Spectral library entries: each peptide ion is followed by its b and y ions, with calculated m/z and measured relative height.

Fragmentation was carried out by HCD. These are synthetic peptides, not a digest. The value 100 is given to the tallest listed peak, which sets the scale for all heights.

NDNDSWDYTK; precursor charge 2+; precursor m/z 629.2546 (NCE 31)
147.113 [100] <y1>
230.077 [63] <b2>
248.160 [50] <y2>
344.120 [9] <b3>
400.185 [8] <y6++>
411.224 [37] <y3>
526.251 [33] <y4>
712.330 [22] <y5>
799.362 [35] <y6>
914.389 [25] <y7>
1028.432 [18] <y8>
1143.459 [28] <y9>

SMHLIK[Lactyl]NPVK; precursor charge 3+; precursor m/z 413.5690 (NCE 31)
147.113 [100] <y1>
172.121 [30] <y3++>
219.080 [21] <b2>
235.115 [11] <b4++>
246.181 [28] <y2>
329.200 [18] <y5++>
343.234 [69] <y3>
356.139 [51] <b3>
391.715 [19] <b6++>
457.277 [25] <y4>
469.223 [45] <b4>
510.814 [6] <y8++>
576.334 [11] <y9++>
582.307 [58] <b5>
657.393 [21] <y5>
782.423 [6] <b6>
883.561 [3] <y7>
896.466 [9] <b7>
1020.620 [2] <y8>

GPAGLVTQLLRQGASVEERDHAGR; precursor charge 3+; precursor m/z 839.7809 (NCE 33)
155.081 [9] <b2>
175.119 [16] <y1>
226.119 [100] <b3>
232.140 [11] <y2>
283.140 [62] <b4>
396.224 [50] <b5>
485.228 [16] <y8++>
495.293 [16] <b6>
596.340 [20] <b7>
613.797 [15] <y11++>
724.399 [37] <b8>

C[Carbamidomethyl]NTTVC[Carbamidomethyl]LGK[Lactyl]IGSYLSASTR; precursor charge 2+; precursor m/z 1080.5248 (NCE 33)
175.119 [15] <y1>
276.167 [5] <y2>
363.199 [12] <y3>
434.236 [12] <y4>
521.268 [20] <y5>
634.352 [12] <y6>
797.415 [10] <y7>
884.447 [15] <y8>
941.469 [98] <y9>
1054.553 [57] <y10>
1254.669 [24] <y11>
1311.690 [100] <y12>
1424.774 [43] <y13>

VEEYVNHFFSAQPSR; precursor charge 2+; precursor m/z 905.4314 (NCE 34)
175.119 [41] <y1>
229.118 [68] <b2>
262.151 [5] <y2>
358.161 [63] <b3>
359.204 [47] <y3>
470.238 [4] <y8++>
487.262 [16] <y4>
521.224 [21] <b4>
538.767 [20] <y9++>
558.299 [14] <y5>
595.789 [8] <y10++>
620.293 [7] <b5>
645.323 [46] <y11++>
645.331 [46] <y6>
726.855 [7] <y12++>
791.376 [7] <y13++>
792.400 [91] <y7>
871.394 [15] <b7>
939.468 [100] <y8>
1018.463 [8] <b8>
1076.527 [69] <y9>
1190.570 [91] <y10>
1289.639 [35] <y11>
1452.702 [17] <y12>
1581.745 [8] <y13>

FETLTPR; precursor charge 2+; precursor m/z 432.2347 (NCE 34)
175.119 [100] <y1>
272.172 [8] <y2>
277.118 [7] <b2>
373.219 [7] <y3>
378.166 [1] <b3>
486.303 [7] <y4>
587.351 [38] <y5>
716.394 [10] <y6>

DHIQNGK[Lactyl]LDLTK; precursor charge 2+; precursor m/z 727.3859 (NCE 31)
147.113 [16] <y1>
248.160 [13] <y2>
253.093 [100] <b2>
361.245 [13] <y3>
366.177 [42] <b3>
433.212 [3] <b7++>
476.271 [21] <y4>
494.236 [16] <b4>
589.356 [6] <y5>
603.809 [2] <b10++>
608.279 [1] <b5>
654.333 [2] <b11++>
665.300 [6] <b6>
669.872 [4] <y11++>
789.472 [1] <y6>
846.493 [6] <y7>
865.416 [4] <b7>
960.536 [7] <y8>
978.500 [4] <b8>
1088.595 [22] <y9>
1093.527 [8] <b9>
1201.679 [24] <y10>
1307.659 [1] <b11>

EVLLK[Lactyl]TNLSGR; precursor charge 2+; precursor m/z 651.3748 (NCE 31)
175.119 [49] <y1>
229.118 [86] <b2>
232.140 [18] <y2>
319.172 [23] <y3>
342.202 [39] <b3>
424.235 [8] <y7++>
432.257 [12] <y4>
455.286 [6] <b4>
480.777 [21] <y8++>
537.319 [1] <y9++>
546.299 [42] <y5>
647.347 [100] <y6>
655.403 [1] <b5>
847.463 [94] <y7>
960.547 [52] <y8>
1073.631 [35] <y9>

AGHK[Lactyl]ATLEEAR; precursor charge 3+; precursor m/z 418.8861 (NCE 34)
129.066 [5] <b2>
175.119 [74] <y1>
246.156 [66] <y2>
266.125 [16] <b3>
269.143 [2] <b5++>
309.166 [2] <y5++>
319.666 [5] <b6++>
375.199 [47] <y3>
376.208 [6] <b7++>
395.209 [9] <y7++>
466.241 [25] <b4>
504.241 [100] <y4>
505.251 [23] <b9++>
537.278 [23] <b5>
617.325 [34] <y5>
638.326 [17] <b6>
718.373 [7] <y6>
751.410 [3] <b7>

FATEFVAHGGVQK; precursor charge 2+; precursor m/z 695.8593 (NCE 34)
147.113 [46] <y1>
219.113 [61] <b2>
275.171 [14] <y2>
320.160 [30] <b3>
374.240 [7] <y3>
431.261 [9] <y4>
449.203 [13] <b4>
471.761 [14] <y9++>
488.283 [54] <y5>
536.283 [9] <y10++>
586.807 [26] <y11++>
625.342 [58] <y6>
696.379 [100] <y7>
795.447 [57] <y8>
942.516 [71] <y9>
1017.479 [8] <b10>
1071.558 [39] <y10>
1116.547 [13] <b11>
1172.606 [50] <y11>
1243.643 [7] <y12>